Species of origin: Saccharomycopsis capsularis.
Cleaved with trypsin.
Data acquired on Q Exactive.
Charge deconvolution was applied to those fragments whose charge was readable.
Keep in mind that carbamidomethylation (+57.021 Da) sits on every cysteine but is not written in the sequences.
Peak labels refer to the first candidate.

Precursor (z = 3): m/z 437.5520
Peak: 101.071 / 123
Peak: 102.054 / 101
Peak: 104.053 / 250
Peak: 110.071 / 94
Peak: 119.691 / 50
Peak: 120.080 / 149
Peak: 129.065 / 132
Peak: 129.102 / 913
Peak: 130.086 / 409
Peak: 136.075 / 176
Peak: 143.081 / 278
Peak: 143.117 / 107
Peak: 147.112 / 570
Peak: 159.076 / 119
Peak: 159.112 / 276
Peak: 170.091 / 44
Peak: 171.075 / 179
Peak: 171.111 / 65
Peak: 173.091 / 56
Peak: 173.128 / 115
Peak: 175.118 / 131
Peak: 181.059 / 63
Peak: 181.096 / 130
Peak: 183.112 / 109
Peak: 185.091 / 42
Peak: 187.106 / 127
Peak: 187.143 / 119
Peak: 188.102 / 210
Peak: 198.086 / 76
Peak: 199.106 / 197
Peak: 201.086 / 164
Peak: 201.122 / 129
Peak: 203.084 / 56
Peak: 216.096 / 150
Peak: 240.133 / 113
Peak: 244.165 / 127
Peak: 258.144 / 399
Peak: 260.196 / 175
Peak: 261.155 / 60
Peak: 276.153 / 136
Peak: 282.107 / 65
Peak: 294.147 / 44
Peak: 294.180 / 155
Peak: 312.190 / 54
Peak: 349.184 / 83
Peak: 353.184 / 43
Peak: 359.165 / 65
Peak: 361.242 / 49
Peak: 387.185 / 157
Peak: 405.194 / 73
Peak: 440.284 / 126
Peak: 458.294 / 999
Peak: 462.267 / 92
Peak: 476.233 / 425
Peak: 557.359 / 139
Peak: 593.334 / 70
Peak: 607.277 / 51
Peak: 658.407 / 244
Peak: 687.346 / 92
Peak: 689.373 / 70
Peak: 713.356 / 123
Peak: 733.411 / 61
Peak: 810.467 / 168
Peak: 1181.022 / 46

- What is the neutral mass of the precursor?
  1309.634 Da. Working: subtract the proton mass 1.00728 from the m/z, then multiply by 3.

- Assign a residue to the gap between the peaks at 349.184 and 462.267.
  Taking the difference yields 113.083, in agreement with leucine or isoleucine (L/I), residue mass 113.084.

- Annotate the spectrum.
  * 147.112 = y1 +K
* 276.153 = y2 +E
* 405.194 = y3 +E
* 476.233 = y4 +A
* 607.277 = y5 +M
* 349.184 = b3 +KYG
* 462.267 = b4 +L
* 129.102 = y1-H2O
* 130.086 = y1-NH3
* 258.144 = y2-H2O
* 387.185 = y3-H2O
* 359.165 = y6-H2O(2+)
* 687.346 = b6-NH3
* 101.071 = Q immonium
* 102.054 = E immonium
* 104.053 = M immonium
* 136.075 = Y immonium

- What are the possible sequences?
  KYGLNQMAEEK
Confidence: high

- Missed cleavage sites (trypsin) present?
  The missed-cleavage count is 1, with no cut after K1.

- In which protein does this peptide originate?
  Plasma membrane ATPase (DASC09_048750, A0AAV5QTI6, Saccharomycopsis crataegensis), residues 81 to 91.

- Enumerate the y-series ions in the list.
  y1, y2, y3, y4 and y5.